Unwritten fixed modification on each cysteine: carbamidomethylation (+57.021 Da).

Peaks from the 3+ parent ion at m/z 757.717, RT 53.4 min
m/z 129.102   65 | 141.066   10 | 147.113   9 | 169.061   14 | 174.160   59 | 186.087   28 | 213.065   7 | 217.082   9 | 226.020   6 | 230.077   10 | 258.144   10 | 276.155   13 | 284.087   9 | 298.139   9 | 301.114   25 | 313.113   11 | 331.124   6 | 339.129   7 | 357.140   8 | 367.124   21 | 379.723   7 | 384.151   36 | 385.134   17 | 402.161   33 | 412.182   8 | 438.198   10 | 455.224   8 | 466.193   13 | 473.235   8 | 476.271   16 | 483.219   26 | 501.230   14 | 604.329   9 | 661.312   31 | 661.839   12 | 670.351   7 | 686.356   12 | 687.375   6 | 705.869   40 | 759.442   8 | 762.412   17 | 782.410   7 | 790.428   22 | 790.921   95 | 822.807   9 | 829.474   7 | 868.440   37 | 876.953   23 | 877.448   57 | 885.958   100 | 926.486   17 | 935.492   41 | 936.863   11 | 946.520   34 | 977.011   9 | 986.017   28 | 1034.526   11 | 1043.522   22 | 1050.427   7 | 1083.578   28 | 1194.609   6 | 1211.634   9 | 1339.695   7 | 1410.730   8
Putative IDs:
1) ANDTVW[+3.9949]GLAQQHGVSVQSIEK [0.90]
Modifications: oxidation to kynurenine on W6; Molecular formula: C97H155N29O34; Monoisotopic mass: 2270.1291 Da; Matched intensity: 76%; Backbone bonds with an ion: 16 of 20; Order taken from the database: A1-N2, G13-V14, S15-V16, S18-I19
Identified fragments: y1-H2O (129.102), y1 (147.113), b2-NH3 (169.061), b2 (186.087), int DT (217.082), int ND (230.077), y2-H2O (258.144), y2 (276.155), b3-NH3 (284.087), b3 (301.114), int NDT-H2O (313.113), int NDT (331.124), b4-H2O (384.151), b4-NH3 (385.134), b4 (402.161), a5 (473.235), y4 (476.271), b5-H2O (483.219), b5 (501.230), y5 (604.329), y12-NH3 2+ (661.839), y12 2+ (670.351), y13 2+ (705.869), y14 2+ (762.412), y15-NH3 2+ (782.410), y7 (790.428), y15 2+ (790.921), y16-H2O 2+ (876.953), y16-NH3 2+ (877.448), y16 2+ (885.958), y17-H2O 2+ (926.486), y17 2+ (935.492), y9 (946.520), y18-H2O 2+ (977.011), y18 2+ (986.017), y19-H2O 2+ (1034.526), y19 2+ (1043.522), y10 (1083.578), y11-NH3 (1194.609), y11 (1211.634), y12 (1339.695), y13 (1410.730)

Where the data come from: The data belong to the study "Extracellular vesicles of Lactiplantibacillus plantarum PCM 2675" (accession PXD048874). Protein digestion was performed with trypsin. The experiment used Q Exactive HF as its mass spectrometer.